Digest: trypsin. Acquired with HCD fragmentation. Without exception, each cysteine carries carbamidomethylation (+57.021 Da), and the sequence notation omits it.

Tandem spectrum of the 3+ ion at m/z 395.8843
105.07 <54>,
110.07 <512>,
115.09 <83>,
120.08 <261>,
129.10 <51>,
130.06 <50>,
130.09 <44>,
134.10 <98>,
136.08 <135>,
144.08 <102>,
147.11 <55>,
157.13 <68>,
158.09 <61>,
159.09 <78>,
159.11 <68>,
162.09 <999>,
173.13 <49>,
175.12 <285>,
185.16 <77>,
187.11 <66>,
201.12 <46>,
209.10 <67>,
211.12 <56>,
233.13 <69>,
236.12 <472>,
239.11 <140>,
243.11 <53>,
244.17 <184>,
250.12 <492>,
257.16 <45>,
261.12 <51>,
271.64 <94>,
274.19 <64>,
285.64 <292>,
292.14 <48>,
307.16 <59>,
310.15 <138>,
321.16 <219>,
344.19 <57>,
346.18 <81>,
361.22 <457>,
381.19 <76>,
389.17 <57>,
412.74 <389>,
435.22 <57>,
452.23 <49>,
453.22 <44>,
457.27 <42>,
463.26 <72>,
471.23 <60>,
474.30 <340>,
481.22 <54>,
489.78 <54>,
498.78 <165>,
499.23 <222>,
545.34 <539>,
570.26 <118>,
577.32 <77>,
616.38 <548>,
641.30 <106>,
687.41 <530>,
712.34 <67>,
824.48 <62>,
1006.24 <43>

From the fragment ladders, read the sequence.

In neutral form, the 3+ precursor at m/z 395.8843 has a mass of 1184.631 Da.

y ions read from the C-terminal end; the starting point is water plus a proton (19.018):
y1 175.12: +156.10 = R
y2 274.19: +99.07 = V
y3 361.22: +87.03 = S
y4 474.30: +113.08 = L/I
y5 545.34: +71.04 = A
y6 616.38: +71.04 = A
y7 687.41: +71.03 = A
End of the y ladder to MH+: 498.23 = a stretch that the mass alone does not identify

The b series goes from the N-terminus, and its starting value is a proton (1.007):
b2 261.12: +260.11 = perhaps L/I + M(+15.99), or P + Y (order unknown)
b4 499.23: +238.11 = perhaps H + T (order unknown)
b5 570.26: +71.03 = A
b6 641.30: +71.04 = A
b7 712.34: +71.04 = A

That gives {260.11}{238.11}AAALSVR; these steps do not settle the rest. I and L are not distinguished.

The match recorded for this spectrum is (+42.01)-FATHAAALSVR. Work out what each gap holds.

260.11 Da is (+42.01)-FA, whose residues add up to 260.116.
238.11 Da is TH, whose residues add up to 238.107.
The whole peptide comes to 1184.630 Da, against 1184.631 measured.

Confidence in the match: very high
Explained peaks: 110.07 imm H; 120.08 imm F; 158.09 y1-17; 159.11 int SV-28; 162.09 a1; 173.13 int LS-28; 175.12 y1; 187.11 int SV; 201.12 int LS; 209.10 int HA; 211.12 int TH-28; 233.13 a2; 239.11 int TH; 243.11 b2-18; 250.12 b4(2+); 257.16 y2-17; 261.12 b2; 274.19 y2; 285.64 b5(2+); 292.14 int ATH-18; 310.15 int ATH; 321.16 b6(2+); 344.19 y3-17; 361.22 y3; 381.19 int ATHA; 412.74 y8(2+); 463.26 y9(2+); 471.23 a4; 474.30 y4; 481.22 b4-18; 489.78 y10-18(2+); 498.78 y10(2+); 499.23 b4; 545.34 y5; 570.26 b5; 616.38 y6; 641.30 b6; 687.41 y7; 712.34 b7